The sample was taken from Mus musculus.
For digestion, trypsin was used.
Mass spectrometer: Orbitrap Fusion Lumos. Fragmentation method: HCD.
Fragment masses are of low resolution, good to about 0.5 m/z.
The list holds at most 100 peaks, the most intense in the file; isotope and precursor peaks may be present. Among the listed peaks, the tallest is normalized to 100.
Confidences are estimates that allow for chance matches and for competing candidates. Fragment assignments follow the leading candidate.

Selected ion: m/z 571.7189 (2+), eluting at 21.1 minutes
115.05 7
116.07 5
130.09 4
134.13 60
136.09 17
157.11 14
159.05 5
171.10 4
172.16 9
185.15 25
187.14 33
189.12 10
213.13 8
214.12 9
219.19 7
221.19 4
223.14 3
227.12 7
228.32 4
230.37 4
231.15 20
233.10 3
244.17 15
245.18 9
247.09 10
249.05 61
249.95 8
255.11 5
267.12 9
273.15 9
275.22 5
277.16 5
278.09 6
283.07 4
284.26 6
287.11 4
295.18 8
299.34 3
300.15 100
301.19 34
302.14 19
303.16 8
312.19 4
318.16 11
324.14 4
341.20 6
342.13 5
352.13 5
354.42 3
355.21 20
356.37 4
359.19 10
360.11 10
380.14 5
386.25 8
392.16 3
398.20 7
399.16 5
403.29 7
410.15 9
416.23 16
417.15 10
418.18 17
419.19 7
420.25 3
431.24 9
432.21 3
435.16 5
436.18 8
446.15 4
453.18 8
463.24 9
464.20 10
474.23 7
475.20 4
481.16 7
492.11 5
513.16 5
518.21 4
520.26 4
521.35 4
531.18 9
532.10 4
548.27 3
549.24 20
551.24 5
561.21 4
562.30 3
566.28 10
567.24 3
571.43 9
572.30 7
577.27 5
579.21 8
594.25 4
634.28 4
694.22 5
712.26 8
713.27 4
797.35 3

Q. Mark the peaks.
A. 134.13 y1, 249.05 y2, 435.16 y4, 492.11 y5, 549.24 y6, 712.26 y7, 185.15 b2, 300.15 b3, 431.24 b4, 594.25 b5, 531.18 y6-H2O, 694.22 y7-H2O, 157.11 a2, 403.29 a4, 566.28 a5, 136.09 Imm-Y, 432.21 b4 M+1, 713.27 y7 M+1

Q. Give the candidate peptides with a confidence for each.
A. LADMYGGGEDD
Estimated confidence: 99%

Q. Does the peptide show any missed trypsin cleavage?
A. It has none.

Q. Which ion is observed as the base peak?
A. The peak at m/z 300.15 belongs to b3, i.e. the first 3 residues (LAD), charge 1+.

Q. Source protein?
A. Cadherin-1 (Cdh1, P09803), residues 874 to 884 (not unique: other genes encoding it, 1).